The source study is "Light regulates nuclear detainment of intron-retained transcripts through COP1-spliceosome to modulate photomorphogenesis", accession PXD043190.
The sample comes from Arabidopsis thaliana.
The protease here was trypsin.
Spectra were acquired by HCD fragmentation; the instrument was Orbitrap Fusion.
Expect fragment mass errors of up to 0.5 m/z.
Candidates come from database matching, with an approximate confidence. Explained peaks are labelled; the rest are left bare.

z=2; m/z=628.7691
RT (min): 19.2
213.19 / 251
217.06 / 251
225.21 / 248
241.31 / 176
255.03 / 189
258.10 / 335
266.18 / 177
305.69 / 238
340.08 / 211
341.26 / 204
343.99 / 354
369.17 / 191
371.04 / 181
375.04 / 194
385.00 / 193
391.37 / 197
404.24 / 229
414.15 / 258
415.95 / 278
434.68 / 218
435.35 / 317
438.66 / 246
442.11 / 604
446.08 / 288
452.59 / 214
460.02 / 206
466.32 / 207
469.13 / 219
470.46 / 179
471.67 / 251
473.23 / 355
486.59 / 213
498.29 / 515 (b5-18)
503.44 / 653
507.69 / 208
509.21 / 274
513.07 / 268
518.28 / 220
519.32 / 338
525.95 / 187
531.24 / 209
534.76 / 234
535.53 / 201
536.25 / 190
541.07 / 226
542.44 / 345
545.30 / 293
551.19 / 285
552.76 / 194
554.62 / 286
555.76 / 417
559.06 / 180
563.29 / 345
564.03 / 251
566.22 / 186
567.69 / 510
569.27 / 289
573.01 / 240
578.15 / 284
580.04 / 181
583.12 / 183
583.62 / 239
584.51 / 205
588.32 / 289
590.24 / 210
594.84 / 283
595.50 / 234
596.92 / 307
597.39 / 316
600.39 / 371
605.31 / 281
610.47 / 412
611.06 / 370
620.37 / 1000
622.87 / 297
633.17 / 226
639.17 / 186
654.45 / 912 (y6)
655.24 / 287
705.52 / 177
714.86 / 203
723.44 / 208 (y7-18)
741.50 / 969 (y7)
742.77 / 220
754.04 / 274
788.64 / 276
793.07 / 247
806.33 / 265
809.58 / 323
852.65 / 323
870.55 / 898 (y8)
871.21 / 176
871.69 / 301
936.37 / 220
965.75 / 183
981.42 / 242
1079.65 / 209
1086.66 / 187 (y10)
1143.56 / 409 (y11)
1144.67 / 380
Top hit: LGSEESSGSM(ox)EK (98%)
Chemical formula: C48H81N13O24S
Error: -0.1 ppm
Bond coverage: 5 of 11
Measured neutral mass: 1255.524 Da
Stretches of unproven order: S3-E4, S7-K12